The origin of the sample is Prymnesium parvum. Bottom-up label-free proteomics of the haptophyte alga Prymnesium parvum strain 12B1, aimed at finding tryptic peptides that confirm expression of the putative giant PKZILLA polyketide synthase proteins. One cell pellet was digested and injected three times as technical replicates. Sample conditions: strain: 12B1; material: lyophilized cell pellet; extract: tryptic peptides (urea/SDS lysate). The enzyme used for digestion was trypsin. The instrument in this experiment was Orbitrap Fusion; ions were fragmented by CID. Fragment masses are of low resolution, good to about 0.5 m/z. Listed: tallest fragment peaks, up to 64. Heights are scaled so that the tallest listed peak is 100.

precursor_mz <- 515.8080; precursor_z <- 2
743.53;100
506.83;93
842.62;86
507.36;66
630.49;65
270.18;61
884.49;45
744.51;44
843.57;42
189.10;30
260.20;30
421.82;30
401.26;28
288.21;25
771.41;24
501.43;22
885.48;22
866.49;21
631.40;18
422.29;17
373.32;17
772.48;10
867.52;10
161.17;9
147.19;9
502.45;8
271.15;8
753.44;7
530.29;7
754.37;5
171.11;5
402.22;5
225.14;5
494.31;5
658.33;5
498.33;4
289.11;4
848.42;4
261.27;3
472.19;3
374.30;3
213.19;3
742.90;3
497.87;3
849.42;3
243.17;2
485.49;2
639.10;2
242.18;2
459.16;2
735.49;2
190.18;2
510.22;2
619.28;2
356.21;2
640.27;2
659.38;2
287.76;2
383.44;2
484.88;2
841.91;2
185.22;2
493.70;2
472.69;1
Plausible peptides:
#1 STVLEQLIK: very high, 99%
Modifications: none | Calculated mass: 1029.6070 Da | Precursor mass error: -5.4 ppm | Explained intensity: 84% | From protein: U-box domain-containing protein (AB1Y20_011561, A0AB34IGV7) | Protein positions: 208-216 | Order not fixed by the main ion series: S1-T2
What each peak is: {"y1": 147.19, "a2": 161.17, "b2-18": 171.11, "b2": 189.10, "y2-18": 242.18, "y2-17": 243.17, "y2 or a3": 260.20, "b3-18": 270.18, "b3": 288.21, "y3-17": 356.21, "y3": 373.32, "y3 13C": 374.30, "b4": 401.26, "b4 13C": 402.22, "y7(2+)": 421.82, "y4": 501.43, "y4 13C": 502.45, "precursor-18(2+)": 506.83, "b5": 530.29, "y5": 630.49, "y5 13C": 631.40, "b6": 658.33, "b6 13C": 659.38, "y6": 743.53, "y6 13C": 744.51, "b7-18": 753.44, "b7": 771.41, "b7 13C": 772.48, "y7": 842.62, "y7 13C": 843.57, "b8-18": 866.49, "b8": 884.49, "b8 13C": 885.48}